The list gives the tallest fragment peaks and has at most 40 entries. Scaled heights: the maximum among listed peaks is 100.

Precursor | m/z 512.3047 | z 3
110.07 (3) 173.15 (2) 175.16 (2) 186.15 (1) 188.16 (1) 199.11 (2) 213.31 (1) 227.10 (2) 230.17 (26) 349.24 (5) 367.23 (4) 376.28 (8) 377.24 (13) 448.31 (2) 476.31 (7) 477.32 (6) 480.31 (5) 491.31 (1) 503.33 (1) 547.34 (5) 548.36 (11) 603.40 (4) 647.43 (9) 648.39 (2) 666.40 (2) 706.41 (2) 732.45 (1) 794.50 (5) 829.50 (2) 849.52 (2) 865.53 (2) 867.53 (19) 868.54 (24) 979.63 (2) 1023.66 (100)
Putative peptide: (+229.16)-HLPEPEGGLK(+229.16) [very likely]
Modified residues: a TMT 6/10/11-plex tag on the N-terminus and a TMT 6/10/11-plex tag on K10
Calculated monoisotopic mass: 1533.8921 Da
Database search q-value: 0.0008
Protein match: Non-receptor tyrosine-protein kinase TNK1 (TNK1, Q13470)
Residues: 99-108
Species: Homo sapiens
Precursor neutral mass: 1533.892 Da
Ions assigned:
imm(H) 110.07
tag ion 230.17
b1 367.23
y1 376.28
b2 480.31
y4 603.40
b4 706.41
y5 732.45
y6 829.50

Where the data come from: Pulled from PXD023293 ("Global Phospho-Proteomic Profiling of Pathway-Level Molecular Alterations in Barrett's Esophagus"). The sample material stems from Homo sapiens. The sample: material: esophageal biopsy; multiplexed: Barrett's esophagus, paired adjacent normal and non-Barrett's control biopsies. The digesting enzyme was trypsin. Mass spectrometer: Q Exactive HF-X. Charge deconvolution was applied to those fragments whose charge was readable.